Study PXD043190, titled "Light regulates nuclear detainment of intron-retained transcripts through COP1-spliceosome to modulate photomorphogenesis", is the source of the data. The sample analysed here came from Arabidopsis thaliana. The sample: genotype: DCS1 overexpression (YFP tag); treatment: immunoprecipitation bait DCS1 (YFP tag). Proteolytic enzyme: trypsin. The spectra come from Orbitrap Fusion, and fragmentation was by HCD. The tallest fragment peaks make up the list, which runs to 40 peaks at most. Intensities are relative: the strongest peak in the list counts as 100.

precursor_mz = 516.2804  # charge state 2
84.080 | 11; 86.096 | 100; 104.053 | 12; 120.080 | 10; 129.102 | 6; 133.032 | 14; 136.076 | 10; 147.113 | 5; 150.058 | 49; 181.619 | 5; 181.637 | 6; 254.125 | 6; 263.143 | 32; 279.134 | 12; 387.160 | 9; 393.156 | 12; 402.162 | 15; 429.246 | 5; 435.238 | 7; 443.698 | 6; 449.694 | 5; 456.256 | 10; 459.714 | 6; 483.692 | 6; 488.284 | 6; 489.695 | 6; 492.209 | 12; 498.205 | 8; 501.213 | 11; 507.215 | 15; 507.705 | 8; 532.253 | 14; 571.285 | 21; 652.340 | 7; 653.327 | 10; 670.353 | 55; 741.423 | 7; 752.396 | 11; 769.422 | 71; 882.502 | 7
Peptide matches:
1. KNNVDVVIM | 99%
Modified residues: none | Formula: C44H78N12O14S | Error: -1.8 ppm | Backbone bonds with an ion: 5 of 8 | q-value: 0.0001 | Cleavage: one end was not made by the enzyme
Peak identities: 84.080 = K-NH3 immonium, 86.096 = L/I immonium, 104.053 = M immonium, 150.058 = y1, 263.143 = y2, 456.256 = b4, 571.285 = b5, 652.340 = b6-H2O, 653.327 = b6-NH3, 670.353 = b6, 741.423 = a7, 752.396 = b7-NH3, 769.422 = b7, 882.502 = b8